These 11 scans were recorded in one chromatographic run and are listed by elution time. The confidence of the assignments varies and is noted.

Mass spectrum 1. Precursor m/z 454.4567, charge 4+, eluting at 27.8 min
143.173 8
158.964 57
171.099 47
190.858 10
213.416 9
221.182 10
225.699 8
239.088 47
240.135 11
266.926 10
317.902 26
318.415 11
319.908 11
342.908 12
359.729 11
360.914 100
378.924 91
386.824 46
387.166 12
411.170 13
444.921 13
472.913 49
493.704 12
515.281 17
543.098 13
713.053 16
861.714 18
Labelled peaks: no assignments
Candidates, best first: unknown

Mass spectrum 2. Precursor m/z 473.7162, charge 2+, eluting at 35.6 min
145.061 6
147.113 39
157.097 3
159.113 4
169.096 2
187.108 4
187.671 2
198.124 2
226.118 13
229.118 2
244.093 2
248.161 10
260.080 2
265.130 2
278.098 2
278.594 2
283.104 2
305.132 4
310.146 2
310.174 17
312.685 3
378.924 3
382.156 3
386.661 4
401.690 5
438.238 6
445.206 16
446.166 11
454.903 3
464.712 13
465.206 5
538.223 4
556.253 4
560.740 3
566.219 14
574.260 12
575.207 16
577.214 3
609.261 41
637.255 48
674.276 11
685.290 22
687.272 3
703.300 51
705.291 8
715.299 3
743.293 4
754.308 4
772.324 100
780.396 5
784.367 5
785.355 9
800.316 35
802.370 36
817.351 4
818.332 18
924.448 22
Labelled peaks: no assignments
Candidates, best first: not identified

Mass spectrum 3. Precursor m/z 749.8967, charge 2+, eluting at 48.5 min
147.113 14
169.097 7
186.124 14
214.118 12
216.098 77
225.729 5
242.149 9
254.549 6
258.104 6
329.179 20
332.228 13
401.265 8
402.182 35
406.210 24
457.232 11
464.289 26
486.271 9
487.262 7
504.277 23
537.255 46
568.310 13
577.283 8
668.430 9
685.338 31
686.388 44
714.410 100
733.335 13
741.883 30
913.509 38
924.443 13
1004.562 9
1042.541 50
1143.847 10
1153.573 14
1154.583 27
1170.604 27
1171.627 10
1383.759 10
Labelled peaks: no assignments
Candidates, best first: not identified

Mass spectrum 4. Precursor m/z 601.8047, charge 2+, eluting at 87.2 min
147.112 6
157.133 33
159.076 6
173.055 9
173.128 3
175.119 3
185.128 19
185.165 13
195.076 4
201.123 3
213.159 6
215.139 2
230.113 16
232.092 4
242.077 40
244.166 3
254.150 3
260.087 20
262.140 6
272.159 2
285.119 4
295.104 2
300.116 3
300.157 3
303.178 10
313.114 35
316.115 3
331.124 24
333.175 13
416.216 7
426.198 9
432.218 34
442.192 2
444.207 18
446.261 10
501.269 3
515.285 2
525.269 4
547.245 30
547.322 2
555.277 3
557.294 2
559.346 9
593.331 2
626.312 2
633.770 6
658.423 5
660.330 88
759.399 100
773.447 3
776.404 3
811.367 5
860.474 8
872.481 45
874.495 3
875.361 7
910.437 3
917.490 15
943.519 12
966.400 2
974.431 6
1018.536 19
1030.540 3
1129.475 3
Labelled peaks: y1 (147.112), y8 (759.399), y9 (872.481), y10^2 (501.269), b3 (331.124), b4 (444.207), b5 (557.294), b3-H2O (313.114), b4-H2O (426.198), a4 (416.216), int SSG (232.092)
Candidates, best first:
  NSELIPNSSGGK - toss-up, 55%

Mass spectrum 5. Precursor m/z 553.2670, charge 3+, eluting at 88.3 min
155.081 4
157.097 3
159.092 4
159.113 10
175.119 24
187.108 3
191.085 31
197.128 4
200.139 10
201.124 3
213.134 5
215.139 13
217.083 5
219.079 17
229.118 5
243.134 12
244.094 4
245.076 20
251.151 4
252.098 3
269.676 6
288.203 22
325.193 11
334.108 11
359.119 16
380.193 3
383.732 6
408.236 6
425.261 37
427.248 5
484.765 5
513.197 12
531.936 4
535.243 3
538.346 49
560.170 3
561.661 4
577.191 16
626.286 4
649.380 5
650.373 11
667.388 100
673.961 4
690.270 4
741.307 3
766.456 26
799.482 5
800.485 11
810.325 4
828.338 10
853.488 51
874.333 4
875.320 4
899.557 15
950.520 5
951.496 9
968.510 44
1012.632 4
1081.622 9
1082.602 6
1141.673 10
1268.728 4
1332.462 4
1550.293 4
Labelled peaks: y1 (175.119), y2 (288.203), y3 (425.261), y3^2 (213.134), y4 (538.346), y4^2 (269.676), y5 (667.388), y6 (766.456), y6^2 (383.732), y7 (853.488), y7^2 (427.248), y8 (968.510), y8^2 (484.765), b2 (219.079), b3 (334.108), b5 (577.191), b6 (690.270), y3-NH3 (408.236), y5-H2O (649.380), y5-H2O^2 (325.193), y8-NH3 (951.496), b2-CH4SO (155.081), b5-CH4SO (513.197), b5-NH3 (560.170), b7-CH4SO (741.307), b8-CH4SO (828.338), a2 (191.085), precursor-CH4SO^3 (531.936), int SV-CO (159.113), int SV (187.108), int LD-CO (201.124), int EI-CO (215.139), int DE-CO (217.083), int LD (229.118), int EI (243.134), int EN (244.094), int DE (245.076), int IH (251.151), int DEN (359.119), int EIH (380.193)
Candidates, best first:
  M(ox)ADENLDSVEIHLR - near certain, 99%
Monoisotopic mass: 1656.7777 Da; Explained intensity: 82%

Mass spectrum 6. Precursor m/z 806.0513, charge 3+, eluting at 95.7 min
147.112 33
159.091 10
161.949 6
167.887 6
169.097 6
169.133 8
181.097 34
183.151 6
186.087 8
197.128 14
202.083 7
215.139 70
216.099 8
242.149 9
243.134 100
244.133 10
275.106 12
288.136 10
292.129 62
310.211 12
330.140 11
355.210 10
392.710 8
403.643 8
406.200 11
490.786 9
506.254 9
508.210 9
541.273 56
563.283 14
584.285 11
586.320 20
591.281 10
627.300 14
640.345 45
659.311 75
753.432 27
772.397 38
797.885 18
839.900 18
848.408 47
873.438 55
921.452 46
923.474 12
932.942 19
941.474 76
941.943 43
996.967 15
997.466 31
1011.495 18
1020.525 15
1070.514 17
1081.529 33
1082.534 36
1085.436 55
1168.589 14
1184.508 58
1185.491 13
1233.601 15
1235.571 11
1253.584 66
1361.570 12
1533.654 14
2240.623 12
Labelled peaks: no assignments
Candidates, best first: unknown

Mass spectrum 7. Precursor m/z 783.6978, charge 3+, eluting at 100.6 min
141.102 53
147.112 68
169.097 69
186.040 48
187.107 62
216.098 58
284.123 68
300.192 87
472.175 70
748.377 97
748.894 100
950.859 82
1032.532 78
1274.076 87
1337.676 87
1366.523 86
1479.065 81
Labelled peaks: no assignments
Candidates, best first: none found

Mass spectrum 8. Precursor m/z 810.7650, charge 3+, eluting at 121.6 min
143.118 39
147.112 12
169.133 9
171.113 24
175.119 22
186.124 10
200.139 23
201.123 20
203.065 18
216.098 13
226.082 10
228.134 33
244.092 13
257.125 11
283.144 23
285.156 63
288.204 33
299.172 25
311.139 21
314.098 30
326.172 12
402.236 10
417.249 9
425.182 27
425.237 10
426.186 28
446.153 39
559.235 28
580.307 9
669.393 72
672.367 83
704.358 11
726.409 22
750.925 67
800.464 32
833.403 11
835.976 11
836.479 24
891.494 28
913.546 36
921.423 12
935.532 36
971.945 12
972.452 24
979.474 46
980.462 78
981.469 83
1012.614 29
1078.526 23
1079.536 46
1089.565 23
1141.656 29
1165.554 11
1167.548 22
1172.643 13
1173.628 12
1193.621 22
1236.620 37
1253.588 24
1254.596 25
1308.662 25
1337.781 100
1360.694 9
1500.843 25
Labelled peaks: no assignments
Candidates, best first: unknown

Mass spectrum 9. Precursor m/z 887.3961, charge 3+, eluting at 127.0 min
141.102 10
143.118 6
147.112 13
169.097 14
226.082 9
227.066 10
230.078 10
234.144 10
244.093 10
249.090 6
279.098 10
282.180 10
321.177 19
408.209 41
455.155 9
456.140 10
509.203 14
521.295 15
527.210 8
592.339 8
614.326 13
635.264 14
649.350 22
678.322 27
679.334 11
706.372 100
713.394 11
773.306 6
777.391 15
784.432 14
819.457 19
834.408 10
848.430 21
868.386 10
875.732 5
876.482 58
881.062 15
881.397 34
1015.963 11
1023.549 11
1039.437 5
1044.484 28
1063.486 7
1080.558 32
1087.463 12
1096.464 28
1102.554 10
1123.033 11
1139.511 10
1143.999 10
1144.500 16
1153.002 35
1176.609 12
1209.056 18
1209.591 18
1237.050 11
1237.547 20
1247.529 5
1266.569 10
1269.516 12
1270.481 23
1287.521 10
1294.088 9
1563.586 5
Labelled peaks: no assignments
Candidates, best first: none found

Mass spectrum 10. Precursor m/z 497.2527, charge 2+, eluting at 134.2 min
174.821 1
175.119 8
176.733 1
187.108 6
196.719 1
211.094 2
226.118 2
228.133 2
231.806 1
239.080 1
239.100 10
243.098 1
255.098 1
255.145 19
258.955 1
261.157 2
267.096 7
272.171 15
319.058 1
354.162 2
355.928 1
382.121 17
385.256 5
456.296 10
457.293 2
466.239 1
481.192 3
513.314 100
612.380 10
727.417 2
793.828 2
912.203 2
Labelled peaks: no assignments
Candidates, best first: none found

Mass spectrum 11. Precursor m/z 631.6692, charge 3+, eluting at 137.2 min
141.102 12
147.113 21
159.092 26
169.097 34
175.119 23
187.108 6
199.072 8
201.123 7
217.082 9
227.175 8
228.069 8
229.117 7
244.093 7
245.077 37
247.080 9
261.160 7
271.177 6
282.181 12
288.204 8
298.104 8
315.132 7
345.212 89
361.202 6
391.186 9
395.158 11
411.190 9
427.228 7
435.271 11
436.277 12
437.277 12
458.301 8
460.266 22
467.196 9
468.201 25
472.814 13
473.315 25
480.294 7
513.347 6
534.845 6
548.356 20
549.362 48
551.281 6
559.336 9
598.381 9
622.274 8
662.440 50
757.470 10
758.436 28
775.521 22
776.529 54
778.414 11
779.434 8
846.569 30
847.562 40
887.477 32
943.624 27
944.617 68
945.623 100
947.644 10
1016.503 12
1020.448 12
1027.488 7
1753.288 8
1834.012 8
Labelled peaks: y1 (175.119), y2 (361.202), y3 (460.266), y4 (559.336), y7 (758.436), y8 (887.477), y9 (1016.503), b7 (778.414), imm W (159.092)
Candidates, best first:
  LM(ox)SIGFLVEEGAAVVWR - very likely, 90%
Monoisotopic mass: 1891.9866 Da; Explained intensity: 14%

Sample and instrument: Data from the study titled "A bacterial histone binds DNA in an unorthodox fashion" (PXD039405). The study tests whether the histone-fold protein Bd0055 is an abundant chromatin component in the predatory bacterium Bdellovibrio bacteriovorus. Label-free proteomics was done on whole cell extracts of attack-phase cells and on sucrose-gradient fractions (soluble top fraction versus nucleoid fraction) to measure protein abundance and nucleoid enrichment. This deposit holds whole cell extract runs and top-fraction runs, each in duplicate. The sample: organism: Bdellovibrio bacteriovorus; material: cells; extract: whole cell extract; method: Q Exactive, HCD, 120 min gradient. Proteins were digested with trypsin. Which fragmentation method? HCD.